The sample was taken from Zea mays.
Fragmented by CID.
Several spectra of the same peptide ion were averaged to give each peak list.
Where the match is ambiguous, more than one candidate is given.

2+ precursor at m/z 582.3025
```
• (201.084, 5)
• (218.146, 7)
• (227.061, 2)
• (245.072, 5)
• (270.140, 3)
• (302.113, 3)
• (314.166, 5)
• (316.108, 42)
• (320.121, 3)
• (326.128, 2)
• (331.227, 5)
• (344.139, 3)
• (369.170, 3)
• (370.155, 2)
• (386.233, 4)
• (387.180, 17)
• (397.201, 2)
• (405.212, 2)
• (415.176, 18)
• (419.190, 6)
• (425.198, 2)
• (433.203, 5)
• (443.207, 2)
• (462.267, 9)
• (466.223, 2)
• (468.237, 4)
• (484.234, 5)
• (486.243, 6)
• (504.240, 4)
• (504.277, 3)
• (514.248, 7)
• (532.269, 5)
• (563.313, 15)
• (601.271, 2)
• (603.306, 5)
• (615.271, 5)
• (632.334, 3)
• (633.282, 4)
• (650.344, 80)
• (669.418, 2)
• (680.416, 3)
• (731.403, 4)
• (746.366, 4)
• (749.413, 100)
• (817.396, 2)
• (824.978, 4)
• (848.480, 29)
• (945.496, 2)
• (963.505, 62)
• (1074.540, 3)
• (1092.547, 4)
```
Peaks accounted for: y2 +AK (218.146); y3 +L (331.227); y4 +M (462.267); y5 +T (563.313); y6 +S (650.344); y7 +V (749.413); y8 +V (848.480); y9 +D (963.505); y10 +E (1092.547); b2 +AE (201.084); b3 +D (316.108); b4 +V (415.176); b5 +V (514.248); b6 +S (601.271); y6-H2O (632.334); y7-H2O (731.403); y9-H2O (945.496); y10-H2O (1074.540); a4 (387.180); a5 (486.243); internal-ED-H2O (227.061); internal-ED (245.072); internal-STM-H2O (302.113); internal-DVV (314.166); internal-STM (320.121); internal-EDV-H2O (326.128); internal-EDV (344.139); internal-VSTM (419.190); internal-STML (433.203); internal-EDVV (443.207)
Candidates:
1. AEDVVSTMLAK: 0.99
Mods: none
Elemental formula: C49H86N12O18S
Theoretical neutral mass: 1162.5904 Da
Explained intensity: 86%
Cleavages seen: 9 of 10